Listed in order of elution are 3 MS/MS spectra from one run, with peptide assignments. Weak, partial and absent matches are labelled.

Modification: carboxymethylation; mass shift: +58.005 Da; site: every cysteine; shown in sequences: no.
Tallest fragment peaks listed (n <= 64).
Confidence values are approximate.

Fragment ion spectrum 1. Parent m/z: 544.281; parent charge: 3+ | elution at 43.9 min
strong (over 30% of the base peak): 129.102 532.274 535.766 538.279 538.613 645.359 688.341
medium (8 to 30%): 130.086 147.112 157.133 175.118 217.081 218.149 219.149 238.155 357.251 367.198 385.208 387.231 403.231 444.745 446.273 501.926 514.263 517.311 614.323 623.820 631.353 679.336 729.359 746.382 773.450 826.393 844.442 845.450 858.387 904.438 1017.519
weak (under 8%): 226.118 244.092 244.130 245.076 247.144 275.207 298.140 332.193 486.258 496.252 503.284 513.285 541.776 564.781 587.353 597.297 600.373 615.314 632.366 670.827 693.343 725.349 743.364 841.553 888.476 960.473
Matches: {"(+27.99)-VKETQEDKLEGGAAK": "85%", "another sequence or form": "15%"}
Calculated monoisotopic mass: 1629.8210 Da | Share of listed intensity explained: 62% | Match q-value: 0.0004 | Protein's organism: Homo sapiens
Fragment annotation:
147.112 y1
218.149 y2
403.231 y5
532.274 y6
645.359 y7
773.450 y8
387.231 y8++
888.476 y9
444.745 y9++
1017.519 y10
623.820 y12++
688.341 y13++
501.926 y14+++
385.208 b3
486.258 b4
743.364 b6
858.387 b7
129.102 y1-H2O
130.086 y1-NH3
514.263 y6-H2O
564.781 y11-NH3++
679.336 y13-H2O++
238.155 b2-H2O
367.198 b3-H2O
725.349 b6-H2O
541.776 b9-NH3++
538.279 precursor-H2O+++
217.081 int ED-CO
244.092 int EGG
244.130 int DK
245.076 int ED
538.613 precursor-H2O+++ 13C

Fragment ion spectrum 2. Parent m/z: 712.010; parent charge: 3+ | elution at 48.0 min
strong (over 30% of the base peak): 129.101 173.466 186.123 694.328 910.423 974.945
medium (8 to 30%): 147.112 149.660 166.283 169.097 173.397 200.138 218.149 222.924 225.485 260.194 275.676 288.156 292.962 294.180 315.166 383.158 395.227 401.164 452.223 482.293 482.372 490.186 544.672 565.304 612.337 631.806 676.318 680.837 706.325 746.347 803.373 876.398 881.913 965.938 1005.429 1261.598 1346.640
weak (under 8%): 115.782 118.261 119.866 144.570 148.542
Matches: unidentified

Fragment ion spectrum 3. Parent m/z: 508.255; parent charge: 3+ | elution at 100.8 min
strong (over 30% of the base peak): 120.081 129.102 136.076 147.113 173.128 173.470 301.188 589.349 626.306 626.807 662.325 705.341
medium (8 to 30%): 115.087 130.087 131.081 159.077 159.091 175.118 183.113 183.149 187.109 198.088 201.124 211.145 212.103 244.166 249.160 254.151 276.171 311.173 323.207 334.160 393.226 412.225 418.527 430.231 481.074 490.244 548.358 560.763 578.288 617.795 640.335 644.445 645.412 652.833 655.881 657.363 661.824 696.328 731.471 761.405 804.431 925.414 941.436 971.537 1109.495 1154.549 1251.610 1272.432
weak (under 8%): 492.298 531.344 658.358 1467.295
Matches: {"ISAPNVDFNLEGPK and a sodium ion in place of a proton (+21.982 Da), position not fixed by the fragments": "90%"}
Protein's organism: Homo sapiens
Fragment annotation:
147.113 y1
244.166 y2
301.188 y3
430.231 y4
657.363 y6
804.431 y7
941.436 y8
1154.549 y10
1251.610 y11
626.306 y11++
661.824 y12++
705.341 y13++
201.124 b2
129.102 y1-H2O
130.087 y1-NH3
412.225 y4-H2O
640.335 y6-NH3
617.795 y11-NH3++
696.328 y13-H2O++
183.113 b2-H2O
254.151 b3-H2O
173.128 a2
131.081 int SA-CO
159.077 int SA
212.103 int PN
311.173 int PNV
120.081 imm(F)
626.807 y11++ 13C
662.325 y12++ 13C

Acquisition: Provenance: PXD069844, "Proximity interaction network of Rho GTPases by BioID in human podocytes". Sampled organism(s): Homo sapiens. Experimental condition: material: immortalized podocytes, streptavidin pulldown; treatment: BioID bait Rac1; genotype: nucleotide-free mutant. Cleavage enzyme: trypsin. The peptides were measured on Orbitrap Fusion.